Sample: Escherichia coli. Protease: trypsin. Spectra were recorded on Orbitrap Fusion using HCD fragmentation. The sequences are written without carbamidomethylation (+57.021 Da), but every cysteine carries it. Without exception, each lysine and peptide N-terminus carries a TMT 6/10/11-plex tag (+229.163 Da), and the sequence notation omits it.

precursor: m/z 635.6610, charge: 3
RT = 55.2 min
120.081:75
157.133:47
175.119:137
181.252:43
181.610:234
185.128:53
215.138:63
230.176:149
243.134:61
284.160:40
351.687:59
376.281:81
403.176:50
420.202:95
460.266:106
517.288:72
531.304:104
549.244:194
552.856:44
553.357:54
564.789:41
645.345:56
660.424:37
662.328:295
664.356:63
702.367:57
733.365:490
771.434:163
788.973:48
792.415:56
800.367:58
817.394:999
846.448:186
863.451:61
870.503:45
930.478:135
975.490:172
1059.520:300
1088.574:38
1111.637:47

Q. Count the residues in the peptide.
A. The peptide is 15 residues long.

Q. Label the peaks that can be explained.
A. [(175.12, "y(1)+"), (420.20, "y(3)+"), (549.24, "y(4)+"), (662.33, "y(5)+"), (733.37, "y(6)+"), (846.45, "y(7)+"), (975.49, "y(8)+"), (1088.57, "y(9)+"), (531.30, "b(3)+"), (645.35, "b(4)+"), (702.37, "b(5)+"), (817.39, "b(6)+"), (930.48, "b(7)+"), (1059.52, "b(8)+"), (403.18, "y(3)-NH3+"), (800.37, "b(6)-NH3+"), (157.13, "internal LA-CO"), (185.13, "internal LA"), (215.14, "internal IE-CO"), (243.13, "internal IE")]

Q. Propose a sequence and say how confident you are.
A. TEANGDIELAIENMR [99%]

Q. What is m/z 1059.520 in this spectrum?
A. The signal at m/z 1059.520 is annotated b(8)+: the first 8 residues (TEANGDIE), charge 1+.

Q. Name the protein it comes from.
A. Elongation factor Ts (tsf, P0A6P3), residues 28 to 42.

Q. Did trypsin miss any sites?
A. There are none.